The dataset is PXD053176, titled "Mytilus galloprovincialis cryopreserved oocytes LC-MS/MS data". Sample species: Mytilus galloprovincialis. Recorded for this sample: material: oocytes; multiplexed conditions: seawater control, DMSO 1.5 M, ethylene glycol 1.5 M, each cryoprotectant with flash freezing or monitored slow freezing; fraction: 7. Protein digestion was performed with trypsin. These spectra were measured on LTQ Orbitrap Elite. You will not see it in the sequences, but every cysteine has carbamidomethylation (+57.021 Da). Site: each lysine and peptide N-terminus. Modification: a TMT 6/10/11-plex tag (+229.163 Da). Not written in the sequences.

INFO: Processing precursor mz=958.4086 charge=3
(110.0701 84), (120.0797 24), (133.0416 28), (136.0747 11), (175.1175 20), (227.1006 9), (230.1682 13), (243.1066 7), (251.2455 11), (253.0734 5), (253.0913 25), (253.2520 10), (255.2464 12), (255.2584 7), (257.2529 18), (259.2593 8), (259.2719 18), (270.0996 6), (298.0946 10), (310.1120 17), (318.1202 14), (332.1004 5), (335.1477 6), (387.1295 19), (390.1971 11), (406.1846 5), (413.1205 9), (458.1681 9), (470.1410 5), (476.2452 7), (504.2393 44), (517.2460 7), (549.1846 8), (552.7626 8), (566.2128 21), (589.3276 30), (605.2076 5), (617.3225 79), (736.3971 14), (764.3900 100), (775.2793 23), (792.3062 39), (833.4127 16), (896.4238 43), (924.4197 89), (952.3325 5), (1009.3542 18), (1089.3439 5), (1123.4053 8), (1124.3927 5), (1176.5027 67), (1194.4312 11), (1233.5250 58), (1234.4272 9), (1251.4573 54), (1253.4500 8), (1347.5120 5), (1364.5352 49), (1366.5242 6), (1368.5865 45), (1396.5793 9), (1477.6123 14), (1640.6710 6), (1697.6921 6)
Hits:
1. CNLFCHDGYILGANGCPECACR	very strong
Precursor error: -4.7 ppm | Share of listed intensity explained: 89% | Bond coverage: 19 of 21 | Protein match: Uncharacterized protein (MGAL_10B060702, A0A8B6BUM0) | Order taken from the database: H6-D7, P17-E18
Peak labels: 175.1175: y1; 335.1477: y2; 406.1846: y3; 566.2128: y4; 792.3062: y6; 952.3325: y7; 1009.3542: y8; 1123.4053: y9; 1194.4312: y10; 1251.4573: y11; 1364.5352: y12; 1477.6123: y13; 1640.6710: y14; 1697.6921: y15; 390.1971: b1; 504.2393: b2; 617.3225: b3; 764.3900: b4; 924.4197: b5; 1176.5027: b7; 1233.5250: b8; 1396.5793: b9; 318.1202: y2-NH3; 549.1846: y4-NH3; 775.2793: y6-NH3; 1234.4272: y11-NH3; 1347.5120: y12-NH3; 476.2452: a2; 589.3276: a3; 736.3971: a4; 896.4238: a5; 1368.5865: a9; 227.1006: internal-PE; 243.1066: internal-GAN; 253.0913: internal-HD; 270.0996: internal-CH-CO; 298.0946: internal-CH; 310.1120: internal-HDG; 332.1004: internal-NGC; 387.1295: internal-CPE; 413.1205: internal-CHD; 458.1681: internal-PECA; 470.1410: internal-CHDG; 110.0701: H immonium; 120.0797: F immonium; 133.0416: C(cam) immonium; 136.0747: Y immonium; 230.1682: tag ion